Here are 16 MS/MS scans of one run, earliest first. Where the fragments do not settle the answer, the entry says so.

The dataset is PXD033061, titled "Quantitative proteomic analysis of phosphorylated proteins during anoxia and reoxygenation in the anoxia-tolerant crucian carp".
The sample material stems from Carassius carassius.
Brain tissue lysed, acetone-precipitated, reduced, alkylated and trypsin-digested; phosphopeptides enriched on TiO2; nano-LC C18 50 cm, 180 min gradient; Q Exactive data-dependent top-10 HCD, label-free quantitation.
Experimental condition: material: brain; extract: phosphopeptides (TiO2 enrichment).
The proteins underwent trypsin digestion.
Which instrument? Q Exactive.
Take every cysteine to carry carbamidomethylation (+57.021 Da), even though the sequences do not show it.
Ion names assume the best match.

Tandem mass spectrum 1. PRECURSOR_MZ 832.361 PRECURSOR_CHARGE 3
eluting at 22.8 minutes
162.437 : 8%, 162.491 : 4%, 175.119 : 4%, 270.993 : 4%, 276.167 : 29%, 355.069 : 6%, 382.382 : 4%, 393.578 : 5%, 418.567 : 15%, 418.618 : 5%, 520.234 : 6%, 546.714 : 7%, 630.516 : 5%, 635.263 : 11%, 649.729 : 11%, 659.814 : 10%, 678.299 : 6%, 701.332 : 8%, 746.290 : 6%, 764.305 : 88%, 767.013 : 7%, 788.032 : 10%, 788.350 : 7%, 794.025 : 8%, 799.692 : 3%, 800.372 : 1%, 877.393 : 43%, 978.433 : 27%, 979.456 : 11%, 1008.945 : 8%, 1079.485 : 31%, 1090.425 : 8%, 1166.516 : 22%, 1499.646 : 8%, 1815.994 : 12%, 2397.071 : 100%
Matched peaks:
y(1)+: 175.119
y(2)+: 276.167
y(4)+: 520.234
y(5)+: 635.263
b(13)-H3PO4++: 659.814
y(6)-H2O+: 746.290
y(6)+: 764.305
prec-H3PO4+++: 799.692
y(7)+: 877.393
y(8)+: 978.433
y(9)+: 1079.485
y(10)+: 1166.516
Top candidate: KTDGVKESS[Phospho]ESTSTTIEDEDTR
Estimated confidence: unlikely
Alternative assignments: KTDGVKES[Phospho]SESTSTTIEDEDTR, unlikely; KTDGVKESSES[Phospho]TSTTIEDEDTR, unlikely; KT[Phospho]DGVKESSESTSTTIEDEDTR, unlikely
These differ only in where the modification sits.

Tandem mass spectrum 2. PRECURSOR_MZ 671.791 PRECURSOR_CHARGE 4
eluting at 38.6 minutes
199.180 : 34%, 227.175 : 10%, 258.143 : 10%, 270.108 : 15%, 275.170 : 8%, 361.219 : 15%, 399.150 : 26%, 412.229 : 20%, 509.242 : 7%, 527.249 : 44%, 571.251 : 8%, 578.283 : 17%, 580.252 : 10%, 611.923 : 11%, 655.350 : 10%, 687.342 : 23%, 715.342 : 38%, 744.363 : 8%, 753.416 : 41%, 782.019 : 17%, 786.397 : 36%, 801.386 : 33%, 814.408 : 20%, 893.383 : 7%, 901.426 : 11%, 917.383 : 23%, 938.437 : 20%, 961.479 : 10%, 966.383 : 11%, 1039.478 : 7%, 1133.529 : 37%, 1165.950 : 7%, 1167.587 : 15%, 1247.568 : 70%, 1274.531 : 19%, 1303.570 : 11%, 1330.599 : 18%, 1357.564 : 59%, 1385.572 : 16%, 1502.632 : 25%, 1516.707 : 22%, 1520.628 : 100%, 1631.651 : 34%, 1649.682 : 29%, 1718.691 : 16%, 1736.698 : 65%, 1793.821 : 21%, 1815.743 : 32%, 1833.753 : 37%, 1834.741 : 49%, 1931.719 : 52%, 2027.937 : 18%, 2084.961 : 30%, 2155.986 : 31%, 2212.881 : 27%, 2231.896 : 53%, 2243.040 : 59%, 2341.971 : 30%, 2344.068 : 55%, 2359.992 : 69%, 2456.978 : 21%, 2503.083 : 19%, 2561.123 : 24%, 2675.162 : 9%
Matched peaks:
a(2)+: 199.180
b(2)+: 227.175
y(2)-NH3+: 258.143
internal PGD: 270.108
y(2)+: 275.170
internal PGDE: 399.150
y(3)+: 412.229
y(4)-H2O+: 509.242
y(4)+: 527.249
y(9)-H2O++: 571.251
y(9)++: 580.252
y(5)+: 655.350
b(7)+: 753.416
y(6)+: 786.397
y(7)+: 901.426
y(15)-H3PO4++: 917.383
y(15)++: 966.383
y(10)+: 1274.531
y(11)-H3PO4+: 1357.564
y(12)-H3PO4+: 1520.628
y(13)-H3PO4+: 1649.682
y(14)-H3PO4+: 1736.698
y(15)-H3PO4+: 1833.753
y(15)-H3PO4+ iso1: 1834.741
y(15)+: 1931.719
y(19)-H3PO4+: 2231.896
y(20)-H3PO4+: 2359.992
Top candidate: LLKPGDEPSEYT[Phospho]DEEDMKDHQK
Estimated confidence: possible
Alternative assignments: LLKPGDEPS[Phospho]EYTDEEDMKDHQK, possible
These differ only in where the modification sits.

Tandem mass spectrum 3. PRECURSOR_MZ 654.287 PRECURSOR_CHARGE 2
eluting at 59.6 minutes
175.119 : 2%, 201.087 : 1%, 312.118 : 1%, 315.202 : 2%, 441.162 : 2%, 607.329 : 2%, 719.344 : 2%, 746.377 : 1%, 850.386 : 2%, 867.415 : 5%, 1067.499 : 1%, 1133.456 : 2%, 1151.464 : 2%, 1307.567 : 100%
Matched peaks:
y(1)+: 175.119
b(3)+: 312.118
b(4)+: 441.162
y(4)+: 607.329
y(5)-NH3+: 719.344
y(6)-NH3+: 850.386
y(6)+: 867.415
y(8)+: 1067.499
b(9)+: 1133.456
prec+: 1307.567
Top candidate: [Gln->pyro-Glu]-QEAEMEEFRR
Estimated confidence: confident
Matched intensity: 95% | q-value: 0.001 | Residues whose order the peaks leave open: Q1-E2, M5-E6, E7-R9

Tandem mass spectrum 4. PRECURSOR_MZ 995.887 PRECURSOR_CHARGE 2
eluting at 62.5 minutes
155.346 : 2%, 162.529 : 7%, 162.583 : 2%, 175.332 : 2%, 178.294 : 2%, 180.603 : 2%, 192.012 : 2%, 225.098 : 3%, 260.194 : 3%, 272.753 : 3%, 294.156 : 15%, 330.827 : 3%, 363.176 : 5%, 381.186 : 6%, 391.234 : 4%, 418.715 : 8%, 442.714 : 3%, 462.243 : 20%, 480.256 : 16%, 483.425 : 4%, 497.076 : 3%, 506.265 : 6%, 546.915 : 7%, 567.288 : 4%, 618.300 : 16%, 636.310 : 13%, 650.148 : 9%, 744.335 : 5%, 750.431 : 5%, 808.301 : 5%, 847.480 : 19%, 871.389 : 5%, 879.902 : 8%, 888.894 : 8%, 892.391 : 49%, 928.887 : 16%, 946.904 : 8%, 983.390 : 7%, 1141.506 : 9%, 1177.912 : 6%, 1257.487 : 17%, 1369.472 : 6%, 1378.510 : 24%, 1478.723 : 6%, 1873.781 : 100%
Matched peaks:
y(2)+: 260.194
b(3)+: 294.156
b(4)-H2O+: 363.176
b(4)+: 381.186
y(3)+: 391.234
b(5)-H2O+: 462.243
b(5)+: 480.256
y(4)+: 506.265
b(6)+: 567.288
b(7)-H3PO4+: 636.310
y(7)+: 892.391
prec-H3PO4++: 946.904
y(10)+: 1257.487
Top candidate: VGHSVSS[Phospho]PTS[Phospho]PCEDMIK
Estimated confidence: probable
Matched intensity: 35% | Residues whose order the peaks leave open: V1-H3, P8-S10, P11-E13, I16-K17

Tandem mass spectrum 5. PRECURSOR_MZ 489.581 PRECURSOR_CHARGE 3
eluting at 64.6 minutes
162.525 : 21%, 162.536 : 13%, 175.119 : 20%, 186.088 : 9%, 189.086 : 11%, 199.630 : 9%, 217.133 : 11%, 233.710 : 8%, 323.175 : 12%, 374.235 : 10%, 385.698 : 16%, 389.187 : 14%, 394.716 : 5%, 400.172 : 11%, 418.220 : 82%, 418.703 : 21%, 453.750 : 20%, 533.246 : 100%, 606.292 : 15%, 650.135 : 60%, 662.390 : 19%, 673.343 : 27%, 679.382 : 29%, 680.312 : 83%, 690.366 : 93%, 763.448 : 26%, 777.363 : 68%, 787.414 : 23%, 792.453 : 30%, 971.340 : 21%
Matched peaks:
y(1)+: 175.119
b(7)-NH3++: 385.698
y(6)++: 389.187
y(3)+: 418.220
y(4)+: 533.246
b(6)-NH3+: 673.343
y(5)+: 680.312
b(6)+: 690.366
y(6)+: 777.363
b(7)+: 787.414
Top candidate: KRSFGNPFDWGR
Estimated confidence: probable
Matched intensity: 59% | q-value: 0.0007 | Residues whose order the peaks leave open: K1-N6, W10-G11

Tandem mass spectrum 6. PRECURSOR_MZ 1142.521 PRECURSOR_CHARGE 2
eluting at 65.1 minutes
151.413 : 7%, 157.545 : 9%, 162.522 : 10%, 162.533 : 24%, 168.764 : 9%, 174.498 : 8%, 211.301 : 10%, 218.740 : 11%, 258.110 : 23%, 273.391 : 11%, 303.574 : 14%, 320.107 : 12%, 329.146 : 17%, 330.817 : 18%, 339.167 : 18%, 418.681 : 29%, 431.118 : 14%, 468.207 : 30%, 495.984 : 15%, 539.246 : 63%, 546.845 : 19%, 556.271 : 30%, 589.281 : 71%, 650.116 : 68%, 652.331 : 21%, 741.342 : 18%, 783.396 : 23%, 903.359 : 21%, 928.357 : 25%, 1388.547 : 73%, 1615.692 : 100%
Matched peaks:
internal QE: 258.110
internal QEA: 329.146
b(3)-NH3+: 339.167
b(4)-NH3+: 468.207
b(5)-NH3+: 539.246
b(5)+: 556.271
y(5)+: 589.281
b(6)-NH3+: 652.331
b(8)+: 783.396
y(8)+: 928.357
y(13)+: 1388.547
y(16)+: 1615.692
Top candidate: QVQEAIGGISSSAQATS[Phospho]PTDEK
Estimated confidence: likely

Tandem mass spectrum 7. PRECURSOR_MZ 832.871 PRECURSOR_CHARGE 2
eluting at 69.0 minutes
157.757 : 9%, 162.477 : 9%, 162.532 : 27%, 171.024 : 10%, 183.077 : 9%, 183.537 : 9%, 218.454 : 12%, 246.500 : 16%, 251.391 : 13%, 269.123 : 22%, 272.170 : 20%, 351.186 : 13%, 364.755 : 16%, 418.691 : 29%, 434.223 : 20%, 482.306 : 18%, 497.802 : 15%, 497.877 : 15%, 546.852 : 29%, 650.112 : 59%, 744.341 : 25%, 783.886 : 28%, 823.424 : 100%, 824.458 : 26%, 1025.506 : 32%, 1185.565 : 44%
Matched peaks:
b(2)-NH3+: 183.077
b(3)-H3PO4+: 269.123
y(2)+: 272.170
y(4)+: 482.306
y(7)+: 823.424
Top candidate: AQS[Phospho]ICTTPDEPIPR
Estimated confidence: probable
Matched intensity: 27% | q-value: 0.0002 | Residues whose order the peaks leave open: A1-T7, P8-E10, P11-I12, P13-R14

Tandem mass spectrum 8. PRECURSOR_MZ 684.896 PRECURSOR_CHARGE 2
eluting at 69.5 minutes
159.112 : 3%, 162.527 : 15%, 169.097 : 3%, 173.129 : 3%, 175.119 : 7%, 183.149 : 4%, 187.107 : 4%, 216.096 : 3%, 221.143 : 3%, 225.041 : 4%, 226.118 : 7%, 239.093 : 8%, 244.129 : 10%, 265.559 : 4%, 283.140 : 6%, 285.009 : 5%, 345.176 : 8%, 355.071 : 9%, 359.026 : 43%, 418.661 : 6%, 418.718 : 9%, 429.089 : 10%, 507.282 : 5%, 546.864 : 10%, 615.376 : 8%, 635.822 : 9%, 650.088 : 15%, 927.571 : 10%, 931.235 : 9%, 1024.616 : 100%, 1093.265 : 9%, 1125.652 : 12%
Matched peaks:
internal PA: 169.097
y(1)+: 175.119
b(2)-H2O+: 226.118
b(2)+: 244.129
b(3)+: 345.176
y(5)+: 615.376
y(8)+: 927.571
y(9)+: 1024.616
y(10)+: 1125.652
Top candidate: DKTPAQLLIVDR
Estimated confidence: probable
Matched intensity: 45% | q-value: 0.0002 | Residues whose order the peaks leave open: D1-K2, A5-L7, L8-D11

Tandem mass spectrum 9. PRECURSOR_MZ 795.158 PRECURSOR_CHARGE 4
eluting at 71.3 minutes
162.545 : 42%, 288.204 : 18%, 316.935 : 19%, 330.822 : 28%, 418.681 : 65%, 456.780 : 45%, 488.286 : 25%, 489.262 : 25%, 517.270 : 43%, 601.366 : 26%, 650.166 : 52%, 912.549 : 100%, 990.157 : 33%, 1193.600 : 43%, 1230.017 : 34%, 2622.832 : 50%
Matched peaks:
y(2)+: 288.204
y(8)++: 456.780
y(4)+: 488.286
b(8)++: 489.262
y(5)+: 601.366
y(8)+: 912.549
Top candidate: LRLEHEQASQPT[Phospho]PEKAQQNPTLLAELR
Estimated confidence: possible
Alternative assignments: LRLEHEQAS[Phospho]QPTPEKAQQNPTLLAELR, unlikely
These differ only in where the modification sits.

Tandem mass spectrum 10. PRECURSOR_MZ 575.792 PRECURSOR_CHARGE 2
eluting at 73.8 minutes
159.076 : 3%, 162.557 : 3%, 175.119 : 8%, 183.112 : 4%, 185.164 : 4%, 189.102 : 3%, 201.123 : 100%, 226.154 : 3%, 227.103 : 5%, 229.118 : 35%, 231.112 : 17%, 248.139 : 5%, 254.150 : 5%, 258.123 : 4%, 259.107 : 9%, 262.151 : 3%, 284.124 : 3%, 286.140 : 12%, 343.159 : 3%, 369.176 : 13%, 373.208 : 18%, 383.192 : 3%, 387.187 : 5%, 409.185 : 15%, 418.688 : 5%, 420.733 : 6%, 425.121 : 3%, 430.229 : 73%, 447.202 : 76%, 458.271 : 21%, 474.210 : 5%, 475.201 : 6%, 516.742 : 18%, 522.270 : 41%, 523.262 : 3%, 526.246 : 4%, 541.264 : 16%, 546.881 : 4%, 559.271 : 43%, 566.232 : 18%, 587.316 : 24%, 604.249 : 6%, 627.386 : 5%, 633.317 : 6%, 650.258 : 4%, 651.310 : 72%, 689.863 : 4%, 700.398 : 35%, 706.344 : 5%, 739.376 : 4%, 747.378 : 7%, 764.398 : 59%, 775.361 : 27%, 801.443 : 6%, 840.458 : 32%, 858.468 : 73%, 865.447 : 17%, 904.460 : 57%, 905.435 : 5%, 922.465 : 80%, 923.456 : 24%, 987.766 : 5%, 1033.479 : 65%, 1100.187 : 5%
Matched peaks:
internal GT: 159.076
y(1)+: 175.119
a(2)+: 201.123
b(2)+: 229.118
y(2)+: 262.151
b(3)+: 286.140
b(4)-H2O+: 369.176
b(4)+: 387.187
y(3)+: 409.185
y(4)-CH4SO+: 458.271
y(4)+: 522.270
y(5)-CH4SO+: 587.316
y(5)+: 651.310
y(6)-CH4SO+: 700.398
y(6)-NH3+: 747.378
y(6)+: 764.398
y(7)-CH4SO+: 801.443
y(8)-CH4SO+: 858.468
y(7)+: 865.447
y(8)-H2O+: 904.460
y(8)-NH3+: 905.435
y(8)+: 922.465
Top candidate: DLGTLELM[Oxidation]SR
Estimated confidence: confident
Matched intensity: 55% | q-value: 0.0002 | Residues whose order the peaks leave open: D1-L2

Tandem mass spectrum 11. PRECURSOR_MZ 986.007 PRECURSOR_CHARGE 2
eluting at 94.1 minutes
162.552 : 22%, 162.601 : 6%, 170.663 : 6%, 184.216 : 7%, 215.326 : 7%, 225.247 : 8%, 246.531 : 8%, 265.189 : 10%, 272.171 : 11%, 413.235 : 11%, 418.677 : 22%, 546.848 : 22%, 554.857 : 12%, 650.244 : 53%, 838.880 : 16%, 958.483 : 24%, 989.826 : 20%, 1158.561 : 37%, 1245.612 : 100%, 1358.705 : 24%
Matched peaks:
y(2)+: 272.171
y(9)+: 958.483
y(11)+: 1158.561
y(12)+: 1245.612
y(13)+: 1358.705
Top candidate: LEEQLLSAEGATENTLPR
Estimated confidence: probable
Matched intensity: 46% | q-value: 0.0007 | Residues whose order the peaks leave open: L1-L5, A8-E9, G10-L16, P17-R18

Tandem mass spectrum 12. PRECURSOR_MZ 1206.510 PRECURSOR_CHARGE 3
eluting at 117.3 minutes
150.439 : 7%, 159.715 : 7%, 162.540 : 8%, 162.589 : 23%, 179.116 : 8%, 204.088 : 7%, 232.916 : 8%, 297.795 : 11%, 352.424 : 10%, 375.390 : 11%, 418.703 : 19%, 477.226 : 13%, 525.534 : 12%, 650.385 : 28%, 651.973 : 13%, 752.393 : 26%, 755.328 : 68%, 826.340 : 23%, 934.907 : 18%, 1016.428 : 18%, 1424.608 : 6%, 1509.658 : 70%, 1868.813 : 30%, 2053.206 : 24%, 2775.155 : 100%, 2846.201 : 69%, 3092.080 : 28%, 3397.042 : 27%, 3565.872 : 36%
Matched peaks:
y(4)+: 477.226
y(6)+: 752.393
y(13)++: 755.328
b(8)-NH3+: 826.340
y(16)++: 934.907
y(17)++: 1016.428
y(13)+: 1509.658
y(16)+: 1868.813
y(25)+: 2775.155
y(26)+: 2846.201
Top candidate: EGDNWGIAPNDGSGDTYPDFPEDSDVDFKDTNK
Estimated confidence: possible

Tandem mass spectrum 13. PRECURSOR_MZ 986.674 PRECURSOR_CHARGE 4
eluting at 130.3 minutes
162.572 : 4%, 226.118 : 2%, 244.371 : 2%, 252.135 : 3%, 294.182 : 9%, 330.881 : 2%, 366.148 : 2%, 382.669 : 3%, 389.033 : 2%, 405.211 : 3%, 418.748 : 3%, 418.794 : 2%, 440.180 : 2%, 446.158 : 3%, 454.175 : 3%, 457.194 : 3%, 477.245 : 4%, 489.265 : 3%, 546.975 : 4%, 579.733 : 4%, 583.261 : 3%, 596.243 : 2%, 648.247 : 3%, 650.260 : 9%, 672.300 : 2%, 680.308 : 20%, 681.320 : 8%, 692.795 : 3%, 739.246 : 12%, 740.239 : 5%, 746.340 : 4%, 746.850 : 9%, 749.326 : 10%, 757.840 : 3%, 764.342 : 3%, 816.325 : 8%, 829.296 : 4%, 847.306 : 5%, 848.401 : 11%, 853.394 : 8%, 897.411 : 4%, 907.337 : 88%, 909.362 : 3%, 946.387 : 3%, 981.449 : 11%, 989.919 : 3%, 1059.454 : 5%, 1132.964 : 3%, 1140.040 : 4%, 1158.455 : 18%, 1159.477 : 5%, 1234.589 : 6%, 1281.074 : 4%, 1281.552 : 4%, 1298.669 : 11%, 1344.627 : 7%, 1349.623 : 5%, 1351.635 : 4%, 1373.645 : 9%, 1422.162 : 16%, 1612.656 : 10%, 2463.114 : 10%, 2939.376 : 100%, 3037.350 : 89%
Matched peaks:
internal PQ: 226.118
internal PPG: 252.135
y(2)+: 294.182
y(3)-H2O+: 405.211
b(9)++: 454.175
internal PPGPQ: 477.245
b(12)++: 579.733
y(4)+: 583.261
y(5)+: 680.308
y(6)-H3PO4+: 749.326
y(6)-H2O+: 829.296
y(6)+: 847.306
y(7)-H3PO4+: 848.401
b(9)+: 907.337
y(7)+: 946.387
y(8)+: 1059.454
b(12)+: 1158.455
y(10)-H3PO4+: 1234.589
y(21)++: 1281.074
y(23)-H3PO4++: 1344.627
y(11)-H3PO4+: 1349.623
y(21)-H3PO4+: 2463.114
y(26)-H3PO4+: 2939.376
y(26)+: 3037.350
Top candidate: APHDGPDGCPPGPQGQLFDTTHDVDLCLVS[Phospho]PCEFK
Estimated confidence: probable
Matched intensity: 67% | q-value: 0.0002 | Residues whose order the peaks leave open: A1-C9, P10-G12, P13-Q14, G15-C27, C32-E33, F34-K35

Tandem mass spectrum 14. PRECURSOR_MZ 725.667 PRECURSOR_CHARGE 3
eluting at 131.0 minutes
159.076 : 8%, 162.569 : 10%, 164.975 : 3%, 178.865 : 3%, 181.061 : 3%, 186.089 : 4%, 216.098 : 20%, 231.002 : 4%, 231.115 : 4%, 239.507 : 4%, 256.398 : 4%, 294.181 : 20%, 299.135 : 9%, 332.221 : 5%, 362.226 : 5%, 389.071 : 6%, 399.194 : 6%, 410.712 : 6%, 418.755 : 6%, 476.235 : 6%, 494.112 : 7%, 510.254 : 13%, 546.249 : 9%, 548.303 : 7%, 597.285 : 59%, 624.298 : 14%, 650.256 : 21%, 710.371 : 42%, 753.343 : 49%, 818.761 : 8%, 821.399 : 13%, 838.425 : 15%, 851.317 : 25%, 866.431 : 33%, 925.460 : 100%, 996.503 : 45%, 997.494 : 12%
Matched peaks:
b(2)+: 159.076
internal SQ: 216.098
y(2)+: 294.181
b(4)-H3PO4+: 299.135
y(7)-H2O++: 410.712
y(4)+: 510.254
y(5)+: 597.285
b(7)-H3PO4+: 624.298
y(6)+: 710.371
b(8)-H3PO4+: 753.343
y(7)-NH3+: 821.399
y(7)+: 838.425
b(8)+: 851.317
b(9)-H3PO4+: 866.431
y(8)+: 925.460
y(9)+: 996.503
Top candidate: SAAS[Phospho]PDLELSQASQLSSEFK
Estimated confidence: confident
Matched intensity: 77% | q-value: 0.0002 | Residues whose order the peaks leave open: S1-A2, A3-E8, L9-Q11, S17-E18, F19-K20

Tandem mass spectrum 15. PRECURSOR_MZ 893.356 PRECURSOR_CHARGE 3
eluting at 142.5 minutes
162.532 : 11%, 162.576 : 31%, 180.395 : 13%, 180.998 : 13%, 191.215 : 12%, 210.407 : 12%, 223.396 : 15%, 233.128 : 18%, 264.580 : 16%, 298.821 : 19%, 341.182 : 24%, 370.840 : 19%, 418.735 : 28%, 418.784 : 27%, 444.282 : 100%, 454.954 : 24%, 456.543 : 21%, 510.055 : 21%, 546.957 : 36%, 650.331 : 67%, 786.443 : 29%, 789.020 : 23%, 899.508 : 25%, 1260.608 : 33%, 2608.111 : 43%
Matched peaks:
y(4)+: 444.282
y(7)+: 786.443
y(8)+: 899.508
Top candidate: [Gln->pyro-Glu]-QGSIDSDM[Oxidation]EDSDCPY[Phospho]IENVPSIK
Estimated confidence: unlikely
Alternative assignments: [Gln->pyro-Glu]-QGSIDSDM[Oxidation]EDS[Phospho]DCPYIENVPSIK, unlikely; [Gln->pyro-Glu]-QGSIDS[Phospho]DM[Oxidation]EDSDCPYIENVPSIK, unlikely; [Gln->pyro-Glu]-QGS[Phospho]IDSDM[Oxidation]EDSDCPYIENVPSIK, unlikely
These differ only in where the modification sits.

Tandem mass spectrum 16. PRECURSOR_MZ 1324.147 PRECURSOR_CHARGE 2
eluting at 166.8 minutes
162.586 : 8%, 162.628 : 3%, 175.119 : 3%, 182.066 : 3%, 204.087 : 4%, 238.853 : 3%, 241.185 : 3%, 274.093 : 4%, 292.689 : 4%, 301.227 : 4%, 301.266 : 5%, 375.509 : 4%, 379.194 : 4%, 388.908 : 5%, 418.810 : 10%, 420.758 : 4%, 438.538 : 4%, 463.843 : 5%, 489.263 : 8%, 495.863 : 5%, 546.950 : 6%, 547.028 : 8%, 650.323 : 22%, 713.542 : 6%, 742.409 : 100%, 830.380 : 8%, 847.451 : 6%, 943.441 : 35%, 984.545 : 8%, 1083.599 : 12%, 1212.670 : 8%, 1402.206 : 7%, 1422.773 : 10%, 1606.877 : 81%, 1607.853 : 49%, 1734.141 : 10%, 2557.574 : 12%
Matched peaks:
y(4)+: 489.263
y(7)+: 742.409
b(9)-H3PO4+: 830.380
b(10)-H3PO4+: 943.441
y(9)+: 984.545
y(10)+: 1083.599
y(11)+: 1212.670
y(13)+: 1422.773
y(15)+: 1606.877
Top candidate: S[Phospho]SMAGLSVDIPSPLEVELPGVDVQK
Estimated confidence: possible
Alternative assignments: SSMAGLS[Phospho]VDIPSPLEVELPGVDVQK, unlikely; SS[Phospho]MAGLSVDIPSPLEVELPGVDVQK, unlikely
These differ only in where the modification sits.